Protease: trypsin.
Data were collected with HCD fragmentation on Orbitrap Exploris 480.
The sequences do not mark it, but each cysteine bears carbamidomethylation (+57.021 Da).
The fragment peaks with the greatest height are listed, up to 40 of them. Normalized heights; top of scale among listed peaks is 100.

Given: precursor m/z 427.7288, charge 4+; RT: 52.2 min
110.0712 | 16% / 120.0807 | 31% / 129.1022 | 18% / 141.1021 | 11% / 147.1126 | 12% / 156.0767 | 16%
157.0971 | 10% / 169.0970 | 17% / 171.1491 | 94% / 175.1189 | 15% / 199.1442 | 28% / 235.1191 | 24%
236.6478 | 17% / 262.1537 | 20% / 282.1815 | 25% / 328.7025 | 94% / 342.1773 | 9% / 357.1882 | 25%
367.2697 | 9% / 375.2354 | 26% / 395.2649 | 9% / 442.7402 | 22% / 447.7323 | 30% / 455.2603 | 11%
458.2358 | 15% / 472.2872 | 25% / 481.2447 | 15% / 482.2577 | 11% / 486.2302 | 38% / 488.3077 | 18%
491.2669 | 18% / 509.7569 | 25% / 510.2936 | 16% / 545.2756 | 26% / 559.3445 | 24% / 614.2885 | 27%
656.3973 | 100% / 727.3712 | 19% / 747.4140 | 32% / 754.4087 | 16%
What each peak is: 486.2302 = b4; 747.4140 = y7; 120.0807 = imm(F); 614.2885 = b6; 545.2756 = b11 2+; 375.2354 = y3; 472.2872 = y4; 509.7569 = b10 2+; 357.1882 = b3; 235.1191 = int. PH; 442.7402 = y8 2+; 262.1537 = y2; 727.3712 = b7; 491.2669 = y9 2+; 236.6478 = y4 2+; 110.0712 = imm(H); 175.1189 = y1; 481.2447 = b9 2+; 458.2358 = a4; 455.2603 = y4-NH3; 482.2577 = y9-H2O 2+
Possible sequences: {"RAEEAGIPHGAFPLSR": "99%"}
Theoretical neutral mass: 1706.8853 Da; Explained intensity: 45%; Cleavages seen: 12 of 15; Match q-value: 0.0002; Measured neutral mass: 1706.886 Da; Order not shown by the fragments: R1-E3, A5-G6